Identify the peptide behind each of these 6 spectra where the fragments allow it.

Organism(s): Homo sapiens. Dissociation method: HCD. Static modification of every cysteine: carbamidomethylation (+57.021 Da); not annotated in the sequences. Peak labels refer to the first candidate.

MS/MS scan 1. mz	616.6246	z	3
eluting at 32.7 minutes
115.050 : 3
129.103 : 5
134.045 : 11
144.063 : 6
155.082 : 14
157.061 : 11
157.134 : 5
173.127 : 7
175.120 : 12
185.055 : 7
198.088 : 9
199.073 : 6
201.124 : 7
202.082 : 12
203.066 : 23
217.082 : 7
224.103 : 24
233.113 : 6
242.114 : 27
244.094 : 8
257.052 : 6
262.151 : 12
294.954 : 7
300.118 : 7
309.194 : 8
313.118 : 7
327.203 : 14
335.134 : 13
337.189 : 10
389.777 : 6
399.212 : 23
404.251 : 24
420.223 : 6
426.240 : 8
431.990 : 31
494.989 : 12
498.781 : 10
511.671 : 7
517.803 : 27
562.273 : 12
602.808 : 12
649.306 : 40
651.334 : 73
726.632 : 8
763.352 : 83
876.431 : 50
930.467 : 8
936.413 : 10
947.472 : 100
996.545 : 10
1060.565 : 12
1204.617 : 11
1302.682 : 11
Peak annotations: y8+ at 947.472, y6+ at 763.352, y12++ at 651.334, y7+ at 876.431, y5+ at 649.306, internal PGS at 242.114, internal PGS-H2O at 224.103, y3+ at 399.212, b2+ at 203.066, internal PG at 155.082, y2+ at 262.151, y11++ at 602.808, y9+ at 1060.565, y1+ at 175.120, internal NS at 202.082, y4+ at 562.273, y11+ at 1204.617, internal N[Deamidated]Q at 244.094, internal SI-CO at 173.127, b2-H2O+ at 185.055, internal SI at 201.124, b3-H2O+ at 313.118, internal SE at 217.082, internal SE-H2O at 199.073
Shortlist:
- SN[Deamidated]QSEPGSIALNSYHSR, 0.80
- SNQ[Deamidated]SEPGSIALNSYHSR, 0.15
Taxon: Homo sapiens

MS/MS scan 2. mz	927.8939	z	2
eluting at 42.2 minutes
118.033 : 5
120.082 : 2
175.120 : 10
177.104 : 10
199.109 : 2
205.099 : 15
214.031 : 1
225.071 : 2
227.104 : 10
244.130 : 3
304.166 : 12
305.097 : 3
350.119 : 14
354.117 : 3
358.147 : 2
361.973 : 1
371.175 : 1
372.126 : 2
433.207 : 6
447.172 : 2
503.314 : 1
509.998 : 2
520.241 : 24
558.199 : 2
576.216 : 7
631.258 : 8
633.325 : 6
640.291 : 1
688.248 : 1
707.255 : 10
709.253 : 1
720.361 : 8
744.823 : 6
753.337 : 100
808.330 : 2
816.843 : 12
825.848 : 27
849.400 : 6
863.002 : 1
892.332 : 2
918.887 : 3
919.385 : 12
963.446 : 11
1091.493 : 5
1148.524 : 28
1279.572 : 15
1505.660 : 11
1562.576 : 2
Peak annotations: y13++ at 753.337, y10+ at 1148.524, y4+ at 520.241, y11+ at 1279.572, b2+ at 350.119, y2+ at 304.166, parent-NH3++ at 919.385, y8+ at 963.446, y13+ at 1505.660, y1+ at 175.120, internal PE at 227.104, b5+ at 707.255, y6+ at 720.361, b4+ at 576.216, y7+ at 849.400, y5+ at 633.325, y3+ at 433.207, y13-NH3++ at 744.823, y9+ at 1091.493, parent-H2O++ at 918.887, b3+ at 447.172, imm F at 120.082, internal PEM at 358.147, b7+ at 892.332, b4-H2O+ at 558.199, internal PE-CO at 199.109, y11++ at 640.291
Shortlist:
- [Acetyl]-FCPEMGQNESLSEER, 0.99
Molecular formula: C75H115N21O30S2
Calculated monoisotopic mass: 1853.7560 Da
Intensity explained: 76%
Taxon: Homo sapiens
Order not fixed by the main ion series: F1-C2

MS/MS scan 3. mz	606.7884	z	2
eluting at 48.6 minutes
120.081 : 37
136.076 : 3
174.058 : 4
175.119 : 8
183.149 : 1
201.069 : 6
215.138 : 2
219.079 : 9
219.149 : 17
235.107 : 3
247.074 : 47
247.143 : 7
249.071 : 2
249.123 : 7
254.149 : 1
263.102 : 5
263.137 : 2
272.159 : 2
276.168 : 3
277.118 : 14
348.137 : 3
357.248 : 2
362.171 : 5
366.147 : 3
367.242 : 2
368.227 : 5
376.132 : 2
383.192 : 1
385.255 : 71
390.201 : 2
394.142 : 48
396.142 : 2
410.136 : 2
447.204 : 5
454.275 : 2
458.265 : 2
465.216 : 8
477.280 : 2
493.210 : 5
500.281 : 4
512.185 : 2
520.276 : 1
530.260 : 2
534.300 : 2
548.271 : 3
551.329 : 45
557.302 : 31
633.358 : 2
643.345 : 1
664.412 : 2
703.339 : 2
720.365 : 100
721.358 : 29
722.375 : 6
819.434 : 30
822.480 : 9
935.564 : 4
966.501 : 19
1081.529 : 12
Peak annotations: y6+ at 720.365, y3+ at 385.255, b3+ at 394.142, b2+ at 247.074, imm F at 120.081, y5+ at 557.302, y7+ at 819.434, y8+ at 966.501, internal FV-CO at 219.149, y9+ at 1081.529, a2+ at 219.079, a4+ at 465.216, y1+ at 175.119, internal FV at 247.143, internal DF at 263.102, y3-NH3+ at 368.227, internal DFV at 362.171, b4+ at 493.210, y4+ at 500.281, internal DF-CO at 235.107, a3+ at 366.147, imm Y at 136.076, y6-NH3+ at 703.339, internal VY at 263.137, b3-H2O+ at 376.132, y3-H2O+ at 367.242, internal GDPI at 383.192
Shortlist:
- MDFVYGDPIR, 0.99
Molecular formula: C55H81N13O16S
Calculated monoisotopic mass: 1211.5645 Da
Intensity explained: 74%
Taxon: Homo sapiens
Order not fixed by the main ion series: P8-I9

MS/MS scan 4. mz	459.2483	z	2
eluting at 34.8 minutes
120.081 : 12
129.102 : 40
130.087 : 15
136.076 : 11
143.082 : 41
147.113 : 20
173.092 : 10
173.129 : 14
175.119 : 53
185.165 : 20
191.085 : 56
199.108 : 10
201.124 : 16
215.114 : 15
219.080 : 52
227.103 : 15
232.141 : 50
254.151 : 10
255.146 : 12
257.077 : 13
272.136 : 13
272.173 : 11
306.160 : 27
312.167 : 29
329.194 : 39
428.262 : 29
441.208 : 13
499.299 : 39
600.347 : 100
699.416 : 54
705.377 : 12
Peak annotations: y6+ at 600.347, a2+ at 191.085, y7+ at 699.416, y1+ at 175.119, b2+ at 219.080, y2+ at 232.141, y5+ at 499.299, y3+ at 329.194, y3-NH3+ at 312.167, y4+ at 428.262, internal VT at 201.124, y2-NH3+ at 215.114, internal VT-CO at 173.129, internal TA at 173.092, internal VPG at 254.151
Shortlist:
- SMVTAVPGR, 0.99
Molecular formula: C38H68N12O12S
Calculated monoisotopic mass: 916.4800 Da
Intensity explained: 67%
Taxon: Homo sapiens
Order not fixed by the main ion series: S1-M2

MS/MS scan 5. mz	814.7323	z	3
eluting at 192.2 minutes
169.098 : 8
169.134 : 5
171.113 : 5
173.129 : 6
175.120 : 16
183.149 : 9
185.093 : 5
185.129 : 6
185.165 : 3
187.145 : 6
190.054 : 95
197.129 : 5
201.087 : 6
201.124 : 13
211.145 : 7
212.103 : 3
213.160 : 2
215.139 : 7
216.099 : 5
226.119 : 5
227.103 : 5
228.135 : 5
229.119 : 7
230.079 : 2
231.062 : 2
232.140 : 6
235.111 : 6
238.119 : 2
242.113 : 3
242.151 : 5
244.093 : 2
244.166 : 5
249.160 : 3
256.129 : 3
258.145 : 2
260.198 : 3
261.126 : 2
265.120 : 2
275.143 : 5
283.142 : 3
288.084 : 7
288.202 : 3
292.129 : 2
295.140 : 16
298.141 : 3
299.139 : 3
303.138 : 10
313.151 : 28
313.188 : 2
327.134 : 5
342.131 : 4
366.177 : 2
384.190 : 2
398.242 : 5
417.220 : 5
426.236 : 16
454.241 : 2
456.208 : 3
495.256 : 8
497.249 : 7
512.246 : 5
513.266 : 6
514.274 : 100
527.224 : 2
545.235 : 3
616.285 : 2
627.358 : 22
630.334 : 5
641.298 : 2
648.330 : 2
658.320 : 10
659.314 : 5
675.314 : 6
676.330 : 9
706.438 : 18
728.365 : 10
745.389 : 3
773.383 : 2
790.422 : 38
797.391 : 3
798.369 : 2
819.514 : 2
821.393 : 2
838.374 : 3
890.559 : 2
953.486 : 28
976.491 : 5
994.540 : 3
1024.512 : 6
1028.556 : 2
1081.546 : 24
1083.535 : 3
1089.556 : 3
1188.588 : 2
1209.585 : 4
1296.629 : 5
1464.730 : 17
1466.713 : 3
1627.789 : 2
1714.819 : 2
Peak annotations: y5+ at 514.274, b1+ at 190.054, y7+ at 790.422, y8+ at 953.486, internal PSQ at 313.151, y10+ at 1081.546, y6+ at 627.358, y14+ at 1464.730, internal IPSQ at 426.236, y1+ at 175.120, internal PSQ-H2O at 295.140, internal IS at 201.124, b6+ at 728.365, b2+ at 303.138, internal IP-CO at 183.149, internal PSQISY at 676.330, internal PA at 169.098, internal IP at 211.145, y5-NH3+ at 497.249, internal PSQIS at 513.266, internal IS-CO at 173.129, y9+ at 1024.512, y2+ at 232.140, internal PASQGA at 512.246, y4+ at 417.220, internal SQ at 216.099, internal QI at 242.151, internal PS at 185.093, y12+ at 1296.629, a2+ at 275.143, internal YY at 327.134, b7-H2O+ at 797.391, internal PGQ at 283.142, internal YY-CO at 299.139, internal PAS at 256.129, internal PAS-H2O at 238.119, y15+ at 1627.789, internal PASQ at 384.190, y16+ at 1714.819, internal GAY at 292.129, b7-NH3+ at 798.369, internal YP at 261.126
Shortlist:
- [Acetyl]-M[Oxidation]IPSQISYPASQGAYYIPGQGR, 0.99
Molecular formula: C109H164N28O34S
Calculated monoisotopic mass: 2441.1685 Da
Intensity explained: 70%
Taxon: Homo sapiens
Order not fixed by the main ion series: P3-I6, P9-A10, S11-Q12, G19-Q20

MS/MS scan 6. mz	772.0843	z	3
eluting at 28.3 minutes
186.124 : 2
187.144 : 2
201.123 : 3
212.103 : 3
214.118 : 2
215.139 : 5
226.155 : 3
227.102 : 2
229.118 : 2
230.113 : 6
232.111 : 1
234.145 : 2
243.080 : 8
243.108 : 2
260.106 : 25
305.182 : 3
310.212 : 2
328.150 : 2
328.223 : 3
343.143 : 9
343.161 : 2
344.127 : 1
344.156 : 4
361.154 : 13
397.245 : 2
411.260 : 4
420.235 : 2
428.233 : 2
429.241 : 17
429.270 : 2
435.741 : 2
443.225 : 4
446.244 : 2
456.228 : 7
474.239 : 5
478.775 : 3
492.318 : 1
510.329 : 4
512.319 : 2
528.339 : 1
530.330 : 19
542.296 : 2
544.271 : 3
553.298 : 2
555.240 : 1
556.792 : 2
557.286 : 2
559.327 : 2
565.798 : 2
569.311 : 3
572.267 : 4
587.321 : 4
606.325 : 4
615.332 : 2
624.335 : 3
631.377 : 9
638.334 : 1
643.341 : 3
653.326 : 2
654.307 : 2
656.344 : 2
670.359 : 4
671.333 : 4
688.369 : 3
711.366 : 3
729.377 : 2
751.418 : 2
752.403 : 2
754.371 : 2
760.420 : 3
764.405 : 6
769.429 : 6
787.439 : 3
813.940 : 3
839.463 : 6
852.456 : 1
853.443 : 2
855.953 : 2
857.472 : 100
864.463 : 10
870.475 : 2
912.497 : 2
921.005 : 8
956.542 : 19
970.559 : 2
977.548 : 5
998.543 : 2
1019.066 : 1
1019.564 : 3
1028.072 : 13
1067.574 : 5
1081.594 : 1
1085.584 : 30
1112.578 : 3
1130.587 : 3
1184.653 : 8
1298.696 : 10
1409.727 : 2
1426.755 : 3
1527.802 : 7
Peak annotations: y8+ at 857.472, y10+ at 1085.584, b2+ at 260.106, y5+ at 530.330, y9+ at 956.542, y8++ at 429.241, b3+ at 361.154, y19++ at 1028.072, y12+ at 1298.696, y16++ at 864.463, b3-H2O+ at 343.143, y6+ at 631.377, y17++ at 921.005, y11+ at 1184.653, b2-NH3+ at 243.080, b4-H2O+ at 456.228, y14+ at 1527.802, internal QT at 230.113, b7-H2O+ at 769.429, y8-H2O+ at 839.463, y14++ at 764.405, internal TL at 215.139, b4+ at 474.239, y10-H2O+ at 1067.574, y18++ at 977.548, internal VTQN at 443.225, b5+ at 587.321, internal TQN at 344.156, b6-H2O+ at 670.359, y7+ at 760.420, internal TLL at 328.223, internal PETPKA at 624.335, internal TV at 201.123, y15++ at 813.940, internal PK at 226.155, b6+ at 688.369, b5-H2O+ at 569.311, internal QT-H2O at 212.103, y9++ at 478.775, b10-H2O+ at 1112.578, y13+ at 1426.755, y3+ at 305.182, b7+ at 787.439, b10+ at 1130.587, y19-NH3++ at 1019.564, internal TL-CO at 187.144, internal VE at 229.118, b9-H2O+ at 998.543, y8-H2O++ at 420.235, b8-H2O+ at 870.475, internal QN at 243.108, internal PE at 227.102, internal NV at 214.118, internal NVE at 343.161, internal TLLT at 429.270, y2+ at 234.145, a5+ at 559.327, y17-NH3++ at 912.497, y5-H2O+ at 512.319, internal PETPK at 553.298, y13-NH3+ at 1409.727, internal PET at 328.150, y16-NH3++ at 855.953, internal NV-CO at 186.124, internal TLL-H2O at 310.212, a4+ at 446.244, y19-H2O++ at 1019.066, b3-NH3+ at 344.127, a2+ at 232.111
Shortlist:
- MQTLLTVTQNVEVPETPKASK, 0.99
Molecular formula: C100H172N26O34S
Calculated monoisotopic mass: 2313.2250 Da
Intensity explained: 88%
Taxon: Homo sapiens
Order not fixed by the main ion series: M1-Q2, P17-K18, S20-K21